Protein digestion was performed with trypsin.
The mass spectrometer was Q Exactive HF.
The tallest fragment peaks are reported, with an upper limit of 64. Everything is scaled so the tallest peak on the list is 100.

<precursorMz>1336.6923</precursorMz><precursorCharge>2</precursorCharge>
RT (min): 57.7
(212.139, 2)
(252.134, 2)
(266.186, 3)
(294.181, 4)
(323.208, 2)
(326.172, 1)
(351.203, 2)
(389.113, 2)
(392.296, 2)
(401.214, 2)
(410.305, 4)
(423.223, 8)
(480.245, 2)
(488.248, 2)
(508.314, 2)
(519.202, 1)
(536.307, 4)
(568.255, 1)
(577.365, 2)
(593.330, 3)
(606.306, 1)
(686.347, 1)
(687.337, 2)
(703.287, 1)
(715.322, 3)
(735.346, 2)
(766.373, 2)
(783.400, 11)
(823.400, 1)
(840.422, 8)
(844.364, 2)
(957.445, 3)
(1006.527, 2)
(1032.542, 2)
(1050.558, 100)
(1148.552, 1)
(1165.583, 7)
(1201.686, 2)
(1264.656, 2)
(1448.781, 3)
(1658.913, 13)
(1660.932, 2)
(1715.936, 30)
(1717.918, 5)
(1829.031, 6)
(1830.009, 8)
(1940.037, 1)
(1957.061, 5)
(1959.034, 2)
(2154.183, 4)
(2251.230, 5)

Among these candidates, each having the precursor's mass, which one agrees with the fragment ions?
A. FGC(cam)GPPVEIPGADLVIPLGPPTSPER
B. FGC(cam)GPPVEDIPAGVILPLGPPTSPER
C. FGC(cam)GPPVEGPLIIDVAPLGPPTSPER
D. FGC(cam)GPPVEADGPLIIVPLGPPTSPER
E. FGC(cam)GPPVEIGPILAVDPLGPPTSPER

Chosen: E (FGC(cam)GPPVEIGPILAVDPLGPPTSPER).

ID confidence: very strong
Peak assignments:
y3 401.21
y4 488.25
y6 686.35
y7 783.40
y8 840.42
y10 1050.56
y11 1165.58
y12 1264.66
y14 1448.78
y16 1658.91
y17 1715.94
y18 1829.03
y21 2154.18
y22 2251.23
b5 519.20
b7 715.32
b8 844.36
b9 957.45
y7-NH3 766.37
y8-NH3 823.40
y10-H2O 1032.54
y11-NH3 1148.55
y19-H2O 1940.04
internal GPP 252.13
internal PPV 294.18
internal PVE 326.17
internal GPPV 351.20
internal PPVE 423.22
internal PPTSP 480.25
internal PPVEI 536.31
internal PPVEIG 593.33